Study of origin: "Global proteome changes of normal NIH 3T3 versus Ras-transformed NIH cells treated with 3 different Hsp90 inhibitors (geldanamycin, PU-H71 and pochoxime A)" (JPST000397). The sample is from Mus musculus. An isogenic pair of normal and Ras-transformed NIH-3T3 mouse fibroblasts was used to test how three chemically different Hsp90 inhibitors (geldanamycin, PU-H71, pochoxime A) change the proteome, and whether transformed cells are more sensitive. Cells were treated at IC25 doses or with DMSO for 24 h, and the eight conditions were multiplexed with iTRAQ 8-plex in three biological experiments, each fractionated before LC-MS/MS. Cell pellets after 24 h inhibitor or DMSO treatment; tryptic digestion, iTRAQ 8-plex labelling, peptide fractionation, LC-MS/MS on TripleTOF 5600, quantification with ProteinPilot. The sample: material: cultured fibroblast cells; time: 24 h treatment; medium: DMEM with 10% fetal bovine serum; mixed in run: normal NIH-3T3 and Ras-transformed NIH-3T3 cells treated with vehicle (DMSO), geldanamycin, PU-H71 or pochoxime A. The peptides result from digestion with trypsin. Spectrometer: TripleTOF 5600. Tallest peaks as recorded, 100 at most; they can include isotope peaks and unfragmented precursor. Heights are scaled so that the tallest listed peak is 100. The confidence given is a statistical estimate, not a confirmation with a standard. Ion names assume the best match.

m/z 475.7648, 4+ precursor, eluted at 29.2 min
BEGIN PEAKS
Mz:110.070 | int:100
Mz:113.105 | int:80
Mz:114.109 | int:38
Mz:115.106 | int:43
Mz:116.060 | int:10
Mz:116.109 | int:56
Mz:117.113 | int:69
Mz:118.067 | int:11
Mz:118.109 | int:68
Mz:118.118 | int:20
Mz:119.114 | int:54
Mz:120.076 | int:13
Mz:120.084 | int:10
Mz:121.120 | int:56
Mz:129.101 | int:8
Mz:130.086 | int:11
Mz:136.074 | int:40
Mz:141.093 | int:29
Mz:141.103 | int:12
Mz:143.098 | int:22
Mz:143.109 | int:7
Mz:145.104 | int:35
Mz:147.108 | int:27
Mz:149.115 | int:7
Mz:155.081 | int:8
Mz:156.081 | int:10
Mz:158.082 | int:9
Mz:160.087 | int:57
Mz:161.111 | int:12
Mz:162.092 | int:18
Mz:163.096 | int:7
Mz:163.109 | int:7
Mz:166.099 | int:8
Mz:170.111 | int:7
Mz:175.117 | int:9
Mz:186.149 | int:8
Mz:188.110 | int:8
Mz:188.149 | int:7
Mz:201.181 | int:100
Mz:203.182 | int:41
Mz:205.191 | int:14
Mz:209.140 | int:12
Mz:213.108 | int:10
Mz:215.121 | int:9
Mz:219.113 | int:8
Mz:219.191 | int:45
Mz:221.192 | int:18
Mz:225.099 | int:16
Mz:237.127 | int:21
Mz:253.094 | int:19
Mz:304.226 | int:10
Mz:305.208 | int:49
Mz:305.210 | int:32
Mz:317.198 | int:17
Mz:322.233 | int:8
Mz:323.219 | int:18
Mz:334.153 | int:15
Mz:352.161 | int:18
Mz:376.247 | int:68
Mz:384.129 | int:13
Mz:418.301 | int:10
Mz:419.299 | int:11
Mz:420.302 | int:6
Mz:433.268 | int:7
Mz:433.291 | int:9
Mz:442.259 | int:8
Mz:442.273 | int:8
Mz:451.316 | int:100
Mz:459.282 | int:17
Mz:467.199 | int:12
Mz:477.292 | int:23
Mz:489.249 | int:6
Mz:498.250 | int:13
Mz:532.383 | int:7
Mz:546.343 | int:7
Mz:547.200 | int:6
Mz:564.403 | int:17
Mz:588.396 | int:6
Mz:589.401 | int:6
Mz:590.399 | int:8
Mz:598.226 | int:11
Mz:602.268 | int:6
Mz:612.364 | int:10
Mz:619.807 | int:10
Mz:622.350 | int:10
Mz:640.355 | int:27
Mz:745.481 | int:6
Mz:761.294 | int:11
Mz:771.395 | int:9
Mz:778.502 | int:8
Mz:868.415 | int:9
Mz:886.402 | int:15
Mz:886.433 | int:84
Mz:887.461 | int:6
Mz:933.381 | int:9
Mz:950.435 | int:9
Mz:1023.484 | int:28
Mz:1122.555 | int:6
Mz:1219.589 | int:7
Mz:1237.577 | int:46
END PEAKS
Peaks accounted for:
* 451.32 = y1 +K(+304.21)
* 564.40 = y2 +I
* 778.50 = y4 +DV
* 376.25 = b1 +(+304.21)-A
* 640.36 = b3 +TY
* 771.40 = b4 +M
* 886.43 = b5 +D
* 1023.48 = b6 +H
* 1122.56 = b7 +V
* 1237.58 = b8 +D
* 459.28 = b2-H2O
* 622.35 = b3-H2O
* 868.42 = b5-H2O
* 1219.59 = b8-H2O
* 612.36 = a3
* 352.16 = internal-DHV
* 110.07 = imm. H
* 136.07 = imm. Y
* 305.21 = tag ion
* 113.11 = reporter
* 114.11 = reporter
* 115.11 = reporter
* 116.11 = reporter
* 117.11 = reporter
* 118.11 = reporter
* 118.12 = reporter
* 119.11 = reporter
* 121.12 = reporter
Call: (+304.21)-ATYMDHVDVIK(+304.21)
Est. probability: 99%
Next best: n/a
Modifications: an iTRAQ 8-plex tag on the N-terminus and an iTRAQ 8-plex tag on K11
Calculated mass: 1899.0385 Da
Error: -4.4 ppm
Explained intensity: 52%
Cleavages seen: 9 of 10
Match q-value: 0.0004
Species: Mus musculus
Order not shown by the fragments: T2-Y3